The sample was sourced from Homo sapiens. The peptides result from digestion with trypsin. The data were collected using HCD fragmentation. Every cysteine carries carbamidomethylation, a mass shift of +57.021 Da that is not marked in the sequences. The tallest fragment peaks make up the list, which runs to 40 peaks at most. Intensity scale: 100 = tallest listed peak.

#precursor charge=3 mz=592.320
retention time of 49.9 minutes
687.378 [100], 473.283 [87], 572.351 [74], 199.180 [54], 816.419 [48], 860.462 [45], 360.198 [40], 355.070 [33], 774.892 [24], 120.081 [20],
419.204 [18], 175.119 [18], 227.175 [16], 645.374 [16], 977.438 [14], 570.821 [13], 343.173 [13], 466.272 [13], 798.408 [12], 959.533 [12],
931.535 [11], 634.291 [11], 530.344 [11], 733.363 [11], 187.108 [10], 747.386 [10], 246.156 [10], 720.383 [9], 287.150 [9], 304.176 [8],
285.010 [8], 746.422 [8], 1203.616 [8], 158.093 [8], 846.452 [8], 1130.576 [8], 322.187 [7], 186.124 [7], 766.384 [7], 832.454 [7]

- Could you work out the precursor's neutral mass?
  Take the m/z, subtract 1.00728, multiply what remains by 3, and you get 1773.938 Da.

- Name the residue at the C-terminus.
  R (arginine).

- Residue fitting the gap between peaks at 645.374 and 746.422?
  That is a gap of 101.048, so it matches threonine (T) (residue mass 101.048).

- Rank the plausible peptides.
  LLFRN(deam)TNVEDVLNAR - 99%

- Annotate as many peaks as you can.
  immonium F (120.081) | y1-NH3 (158.093) | y1 (175.119) | a2 (199.180) | b2 (227.175) | y2 (246.156) | internal FR (304.176) | y3-NH3 (343.173) | y3 (360.198) | internal FRN(deam) (419.204) | y4 (473.283) | b4 (530.344) | y5 (572.351) | b5 (645.374) | y6 (687.378) | b6 (746.422) | y13-NH3++ (766.384) | y13++ (774.892) | y7-H2O (798.408) | y7 (816.419) | b7 (860.462) | a8 (931.535) | b8 (959.533) | y10 (1130.576)